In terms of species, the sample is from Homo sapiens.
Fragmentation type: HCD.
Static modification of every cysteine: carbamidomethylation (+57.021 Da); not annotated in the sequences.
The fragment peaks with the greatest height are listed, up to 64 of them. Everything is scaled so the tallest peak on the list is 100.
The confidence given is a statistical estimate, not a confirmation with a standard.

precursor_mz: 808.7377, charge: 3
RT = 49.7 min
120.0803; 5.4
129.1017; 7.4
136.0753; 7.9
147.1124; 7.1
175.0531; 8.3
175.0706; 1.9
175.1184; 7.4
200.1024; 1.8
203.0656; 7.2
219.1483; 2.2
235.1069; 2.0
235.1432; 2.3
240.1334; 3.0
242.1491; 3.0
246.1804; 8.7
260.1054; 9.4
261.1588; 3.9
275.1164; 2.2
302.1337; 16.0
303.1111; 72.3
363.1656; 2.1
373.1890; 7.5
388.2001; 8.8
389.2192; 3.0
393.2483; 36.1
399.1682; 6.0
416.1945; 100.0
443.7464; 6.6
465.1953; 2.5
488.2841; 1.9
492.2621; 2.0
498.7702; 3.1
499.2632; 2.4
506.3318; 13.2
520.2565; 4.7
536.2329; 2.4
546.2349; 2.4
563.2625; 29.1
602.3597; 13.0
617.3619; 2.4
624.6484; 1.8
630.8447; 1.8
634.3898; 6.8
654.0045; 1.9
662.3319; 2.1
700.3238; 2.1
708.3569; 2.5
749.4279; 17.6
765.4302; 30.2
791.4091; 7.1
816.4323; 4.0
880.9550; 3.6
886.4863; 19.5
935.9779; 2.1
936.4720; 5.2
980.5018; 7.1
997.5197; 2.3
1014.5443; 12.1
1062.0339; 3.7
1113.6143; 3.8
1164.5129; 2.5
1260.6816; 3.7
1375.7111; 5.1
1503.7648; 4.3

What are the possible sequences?
SDVYAQEKQDFVQHFSQIVR
Estimated probability: 0.99

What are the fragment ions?
120.0803	immonium F
136.0753	immonium Y
175.0706	a2
175.1184	y1
203.0656	b2
302.1337	b3
363.1656	internal-YAQ
443.7464	y7^2+
465.1953	b4
498.7702	y8-H2O^2+
499.2632	y8-NH3^2+
536.2329	b5
602.3597	y5
630.8447	y10^2+
708.3569	y17^3+
749.4279	y6
816.4323	y13^2+
880.9550	y14^2+
886.4863	y7
935.9779	y15-H2O^2+
936.4720	y15-NH3^2+
980.5018	y16^2+
997.5197	y8-NH3
1014.5443	y8
1062.0339	y17^2+
1113.6143	y9
1164.5129	b10
1260.6816	y10
1375.7111	y11
1503.7648	y12